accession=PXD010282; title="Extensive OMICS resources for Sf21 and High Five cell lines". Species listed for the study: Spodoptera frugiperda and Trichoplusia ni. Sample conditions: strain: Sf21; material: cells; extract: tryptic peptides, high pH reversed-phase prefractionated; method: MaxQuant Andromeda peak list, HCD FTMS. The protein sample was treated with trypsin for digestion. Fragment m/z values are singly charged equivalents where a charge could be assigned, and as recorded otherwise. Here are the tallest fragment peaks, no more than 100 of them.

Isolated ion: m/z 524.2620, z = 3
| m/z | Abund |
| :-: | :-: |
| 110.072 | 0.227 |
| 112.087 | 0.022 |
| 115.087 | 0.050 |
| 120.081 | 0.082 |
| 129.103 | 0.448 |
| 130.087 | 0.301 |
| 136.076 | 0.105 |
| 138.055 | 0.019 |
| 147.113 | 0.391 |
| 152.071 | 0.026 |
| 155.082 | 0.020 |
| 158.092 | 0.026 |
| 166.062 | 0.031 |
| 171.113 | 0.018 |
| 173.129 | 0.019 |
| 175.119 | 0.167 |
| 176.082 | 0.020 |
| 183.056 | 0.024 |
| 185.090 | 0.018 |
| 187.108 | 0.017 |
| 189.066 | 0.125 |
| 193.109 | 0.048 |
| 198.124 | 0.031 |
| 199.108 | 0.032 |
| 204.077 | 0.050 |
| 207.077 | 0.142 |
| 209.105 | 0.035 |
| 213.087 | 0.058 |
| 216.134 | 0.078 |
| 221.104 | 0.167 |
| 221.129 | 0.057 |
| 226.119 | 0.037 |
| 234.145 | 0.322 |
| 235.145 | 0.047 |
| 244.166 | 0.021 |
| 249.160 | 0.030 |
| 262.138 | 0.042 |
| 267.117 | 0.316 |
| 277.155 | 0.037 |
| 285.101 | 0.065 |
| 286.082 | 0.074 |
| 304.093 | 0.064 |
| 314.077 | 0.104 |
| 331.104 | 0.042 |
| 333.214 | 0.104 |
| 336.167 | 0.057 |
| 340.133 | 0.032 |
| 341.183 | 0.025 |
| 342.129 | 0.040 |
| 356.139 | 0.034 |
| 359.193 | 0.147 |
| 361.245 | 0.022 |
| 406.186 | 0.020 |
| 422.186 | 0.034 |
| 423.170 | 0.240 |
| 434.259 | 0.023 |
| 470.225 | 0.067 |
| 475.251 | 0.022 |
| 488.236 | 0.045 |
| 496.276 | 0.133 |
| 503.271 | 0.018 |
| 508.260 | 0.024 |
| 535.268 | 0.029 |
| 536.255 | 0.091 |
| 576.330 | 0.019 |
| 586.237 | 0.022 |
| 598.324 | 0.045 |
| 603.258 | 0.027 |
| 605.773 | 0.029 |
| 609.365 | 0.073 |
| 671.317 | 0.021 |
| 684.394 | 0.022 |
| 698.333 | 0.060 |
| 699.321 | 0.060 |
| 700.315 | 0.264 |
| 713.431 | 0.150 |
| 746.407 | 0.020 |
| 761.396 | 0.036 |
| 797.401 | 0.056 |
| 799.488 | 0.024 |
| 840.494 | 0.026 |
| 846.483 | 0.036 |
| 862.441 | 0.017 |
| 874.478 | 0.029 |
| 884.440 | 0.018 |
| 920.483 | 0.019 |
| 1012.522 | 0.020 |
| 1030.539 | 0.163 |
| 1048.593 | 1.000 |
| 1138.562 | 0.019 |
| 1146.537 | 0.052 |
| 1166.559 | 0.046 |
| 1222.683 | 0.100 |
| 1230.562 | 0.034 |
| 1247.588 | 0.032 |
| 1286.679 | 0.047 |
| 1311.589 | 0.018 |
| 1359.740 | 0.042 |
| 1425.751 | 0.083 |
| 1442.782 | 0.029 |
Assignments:
147.11,y1 +K
361.25,y3 +TL
684.39,y6 +PPE
840.49,y7 +R
1286.68,y11
475.25,y12+++ +H
285.10,b2 +M(+15.99)H
356.14,b3 +A
605.77,b10++
1311.59,b11 +T
129.10,y1-H2O
130.09,y1-NH3
1222.68,y11-CH4SO
1359.74,y12-CH4SO
221.10,b2-CH4SO
1146.54,b10-CH4SO
1247.59,b11-CH4SO
110.07,imm(H)
112.09,imm(R-NH3)
Top candidate: M(+15.99)HAM(+15.99)LDRPPETLK
Match confidence: 0.90
PTMs: oxidation on M1 and oxidation on M4
Monoisotopic mass: 1569.7643 Da
Mass error: -0.1 ppm
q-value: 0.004
Observed mass: 1569.764 Da
Residues whose order the peaks leave open: M4-D6, P8-E10